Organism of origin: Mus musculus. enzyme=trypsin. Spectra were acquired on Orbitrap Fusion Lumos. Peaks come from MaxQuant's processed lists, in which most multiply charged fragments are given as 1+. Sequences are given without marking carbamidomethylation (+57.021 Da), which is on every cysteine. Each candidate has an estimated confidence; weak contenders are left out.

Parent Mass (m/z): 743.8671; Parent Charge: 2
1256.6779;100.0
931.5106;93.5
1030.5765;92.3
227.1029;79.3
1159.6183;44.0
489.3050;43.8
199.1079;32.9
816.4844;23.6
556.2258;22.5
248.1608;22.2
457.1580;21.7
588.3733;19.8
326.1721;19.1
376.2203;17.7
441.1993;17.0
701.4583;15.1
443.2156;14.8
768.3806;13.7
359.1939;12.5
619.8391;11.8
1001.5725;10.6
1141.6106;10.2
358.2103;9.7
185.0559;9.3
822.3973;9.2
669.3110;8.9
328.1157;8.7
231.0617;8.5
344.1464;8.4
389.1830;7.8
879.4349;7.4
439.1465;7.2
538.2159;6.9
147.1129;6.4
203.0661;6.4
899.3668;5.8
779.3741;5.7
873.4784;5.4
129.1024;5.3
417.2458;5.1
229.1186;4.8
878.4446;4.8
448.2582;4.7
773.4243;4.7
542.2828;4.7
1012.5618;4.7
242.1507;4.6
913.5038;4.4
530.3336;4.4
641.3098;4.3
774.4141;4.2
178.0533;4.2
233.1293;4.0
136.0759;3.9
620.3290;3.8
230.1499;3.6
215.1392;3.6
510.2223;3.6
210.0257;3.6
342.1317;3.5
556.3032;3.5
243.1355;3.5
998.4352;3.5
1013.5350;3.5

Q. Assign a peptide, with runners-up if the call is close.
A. DDPEVDDLVLQTK
Estimated confidence: 99%
Could also be: none found

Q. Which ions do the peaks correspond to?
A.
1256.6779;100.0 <y(11)>
931.5106;93.5 <y(8)>
1030.5765;92.3 <y(9)>
227.1029;79.3 <int(PE)>
1159.6183;44.0 <y(10)>
489.3050;43.8 <y(4)>
199.1079;32.9 <int(PE-CO)>
816.4844;23.6 <y(7)>
556.2258;22.5 <b(5)>
248.1608;22.2 <y(2)>
457.1580;21.7 <b(4)>
588.3733;19.8 <y(5)>
326.1721;19.1 <int(PEV)>
376.2203;17.7 <y(3)>
441.1993;17.0 <int(DPEV)>
701.4583;15.1 <y(6)>
443.2156;14.8 <int(VDDL)>
768.3806;13.7 <?>
359.1939;12.5 <y(3)-NH3>
619.8391;11.8 <y(11)-H2O++>
1001.5725;10.6 <?>
1141.6106;10.2 <y(10)-H2O>
358.2103;9.7 <y(3)-H2O>
185.0559;9.3 <?>
822.3973;9.2 <?>
669.3110;8.9 <int(PEVDDL)>
328.1157;8.7 <b(3)>
231.0617;8.5 <b(2)>
344.1464;8.4 <int(EVD)>
389.1830;7.8 <?>
879.4349;7.4 <?>
439.1465;7.2 <b(4)-H2O>
538.2159;6.9 <b(5)-H2O>
147.1129;6.4 <y(1)>
203.0661;6.4 <a(2)>
899.3668;5.8 <b(8)>
779.3741;5.7 <?>
873.4784;5.4 <?>
129.1024;5.3 <y(1)-H2O>
417.2458;5.1 <?>
229.1186;4.8 <int(EV)>
878.4446;4.8 <?>
448.2582;4.7 <?>
773.4243;4.7 <?>
542.2828;4.7 <?>
1012.5618;4.7 <y(9)-H2O>
242.1507;4.6 <int(LQ)>
913.5038;4.4 <y(8)-H2O>
530.3336;4.4 <?>
641.3098;4.3 <?>
774.4141;4.2 <?>
178.0533;4.2 <?>
233.1293;4.0 <?>
136.0759;3.9 <?>
620.3290;3.8 <y(11)-NH3++>
230.1499;3.6 <y(2)-H2O>
215.1392;3.6 <?>
510.2223;3.6 <?>
210.0257;3.6 <?>
342.1317;3.5 <int(DPE)>
556.3032;3.5 <?>
243.1355;3.5 <?>
998.4352;3.5 <b(9)>
1013.5350;3.5 <?>

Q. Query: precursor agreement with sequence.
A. The calculated m/z equals 743.8672; accordingly, the error equals -0.1 ppm.

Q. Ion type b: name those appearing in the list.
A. b2, b3, b4, b5, b8 and b9.

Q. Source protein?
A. Tyrosine-protein kinase BAZ1B (Baz1b, Q9Z277), residues 1319 to 1331.

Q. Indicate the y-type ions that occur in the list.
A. y1, y2, y3, y4, y5, y6, y7, y8, y9, y10 and y11.